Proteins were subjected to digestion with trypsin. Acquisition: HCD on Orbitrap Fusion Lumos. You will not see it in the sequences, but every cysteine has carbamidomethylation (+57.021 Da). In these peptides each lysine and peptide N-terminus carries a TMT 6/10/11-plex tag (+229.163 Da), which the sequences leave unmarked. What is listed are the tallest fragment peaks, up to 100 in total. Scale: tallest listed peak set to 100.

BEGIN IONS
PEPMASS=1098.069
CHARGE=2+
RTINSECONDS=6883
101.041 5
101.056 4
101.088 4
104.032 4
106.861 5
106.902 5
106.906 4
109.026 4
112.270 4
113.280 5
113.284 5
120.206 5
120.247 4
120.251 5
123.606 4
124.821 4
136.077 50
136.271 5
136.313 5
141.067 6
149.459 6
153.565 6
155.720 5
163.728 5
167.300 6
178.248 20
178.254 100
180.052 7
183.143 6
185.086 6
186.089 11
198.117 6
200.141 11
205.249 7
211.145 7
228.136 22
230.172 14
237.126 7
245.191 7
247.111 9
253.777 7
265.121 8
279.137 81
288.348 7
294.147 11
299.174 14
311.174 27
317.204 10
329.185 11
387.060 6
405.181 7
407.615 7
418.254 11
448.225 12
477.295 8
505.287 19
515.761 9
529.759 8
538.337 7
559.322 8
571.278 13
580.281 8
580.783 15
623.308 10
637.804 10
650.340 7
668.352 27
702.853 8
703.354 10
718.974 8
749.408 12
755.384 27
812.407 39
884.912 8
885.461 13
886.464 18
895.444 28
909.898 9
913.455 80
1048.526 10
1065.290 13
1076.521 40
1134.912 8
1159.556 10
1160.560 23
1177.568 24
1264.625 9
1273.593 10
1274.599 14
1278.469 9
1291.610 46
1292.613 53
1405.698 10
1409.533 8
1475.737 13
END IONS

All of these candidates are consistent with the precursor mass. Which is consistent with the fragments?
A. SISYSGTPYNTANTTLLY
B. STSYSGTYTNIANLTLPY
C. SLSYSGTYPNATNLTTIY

Best fit: B
The number of matched b and y ions is 1 for A, 12 for B and 1 for C.

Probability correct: 99%
Interpreted peaks: 279.137 -> y2+, 913.455 -> b7+, 1292.613 -> b10+ iso1, 136.077 -> imm. Y, 1291.610 -> b10+, 1076.521 -> b8+, 812.407 -> b6+, 895.444 -> b7-H2O+, 668.352 -> b4+, 311.174 -> int(TNI-H2O), 755.384 -> b5+, 1177.568 -> b9+, 228.136 -> int(NI), 505.287 -> b3+, 299.174 -> int(NIA), 1274.599 -> b10-H2O+ iso1, 230.172 -> intact tag, 885.461 -> a7+, 1475.737 -> b12+, 329.185 -> int(TNI), 200.141 -> int(NI-CO), 418.254 -> b2+, 186.089 -> int(AN), 317.204 -> b1+, 1273.593 -> b10-H2O+, 1048.526 -> a8+, 1159.556 -> b9-H2O+, 247.111 -> int(TY-H2O), 265.121 -> int(TY), 477.295 -> a3+, 650.340 -> b4-H2O+, 211.145 -> int(LP), 237.126 -> int(TY-CO)